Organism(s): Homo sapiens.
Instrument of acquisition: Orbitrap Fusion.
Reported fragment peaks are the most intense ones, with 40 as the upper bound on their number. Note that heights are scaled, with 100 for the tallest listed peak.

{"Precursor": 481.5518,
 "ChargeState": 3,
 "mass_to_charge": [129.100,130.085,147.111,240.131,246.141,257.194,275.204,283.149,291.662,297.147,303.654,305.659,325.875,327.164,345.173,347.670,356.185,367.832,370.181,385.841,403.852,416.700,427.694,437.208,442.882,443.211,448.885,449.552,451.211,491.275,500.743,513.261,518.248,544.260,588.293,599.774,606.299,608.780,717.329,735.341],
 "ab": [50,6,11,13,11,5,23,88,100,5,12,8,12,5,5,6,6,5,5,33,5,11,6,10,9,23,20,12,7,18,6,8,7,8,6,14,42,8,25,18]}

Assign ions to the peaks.
mz,ion
147.111,y1 +K
275.204,y2 +K
491.275,y4 +SE
246.141,y4(2+)
606.299,y5 +D
303.654,y5(2+)
735.341,y6 +E
416.700,y7(2+) +P
345.173,b3 +KES
129.100,y1-18
130.085,y1-17
257.194,y2-18
588.293,y5-18
717.329,y6-18
451.211,y8-98(2+)
500.743,y9-98(2+)
544.260,y10-98(2+)
608.780,y11-98(2+)
240.131,b2-18
327.164,b3-18
513.261,b5-98
305.659,b6-98(2+)
370.181,b7-98(2+)
427.694,b8-98(2+)
599.774,b11-98(2+)
448.885,parent-98(3+)

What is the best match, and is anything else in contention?
KESVS[Phospho]PEDSEKK
ID confidence: 99%

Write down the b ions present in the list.
b3.

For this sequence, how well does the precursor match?
Error -0.1 ppm vs. calculated m/z 481.5519.

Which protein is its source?
Replication factor C subunit 1 (RFC1, P35251), residues 364 to 375.

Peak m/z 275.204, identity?
Assignment for m/z 275.204: y2, i.e. the last 2 residues (KK), charge 1+.